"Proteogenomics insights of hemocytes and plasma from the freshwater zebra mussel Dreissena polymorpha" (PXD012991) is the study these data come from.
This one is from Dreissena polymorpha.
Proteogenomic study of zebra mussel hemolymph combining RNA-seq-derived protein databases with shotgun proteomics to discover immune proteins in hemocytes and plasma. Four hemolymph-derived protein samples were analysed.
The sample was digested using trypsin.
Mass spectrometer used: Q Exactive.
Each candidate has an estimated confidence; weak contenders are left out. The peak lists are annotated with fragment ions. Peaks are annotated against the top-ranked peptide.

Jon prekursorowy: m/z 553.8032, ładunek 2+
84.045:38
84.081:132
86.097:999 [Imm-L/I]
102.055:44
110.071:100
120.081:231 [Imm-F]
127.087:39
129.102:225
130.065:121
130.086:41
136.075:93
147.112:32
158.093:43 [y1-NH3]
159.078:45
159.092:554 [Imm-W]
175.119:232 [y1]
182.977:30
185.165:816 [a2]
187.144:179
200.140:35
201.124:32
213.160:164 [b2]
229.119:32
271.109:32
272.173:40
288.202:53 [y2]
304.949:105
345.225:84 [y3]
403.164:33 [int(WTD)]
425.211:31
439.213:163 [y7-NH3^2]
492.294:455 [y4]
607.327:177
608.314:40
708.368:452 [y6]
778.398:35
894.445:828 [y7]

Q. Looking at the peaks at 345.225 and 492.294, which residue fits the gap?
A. Observed difference: 147.069. Matching residue: phenylalanine (F). Residue mass: 147.068.

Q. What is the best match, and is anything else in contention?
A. LVWTDFGLR
Probability: 0.99
Lower-ranked matches: none found

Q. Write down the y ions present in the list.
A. y1, y2, y3, y4, y6 and y7.

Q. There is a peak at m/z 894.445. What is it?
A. Peak at m/z 894.445, assigned y7: the last 7 residues (WTDFGLR), charge 1+.

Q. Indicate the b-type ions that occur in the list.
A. b2.

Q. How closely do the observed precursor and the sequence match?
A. The deviation from the calculated m/z of 553.8033 is -0.2 ppm.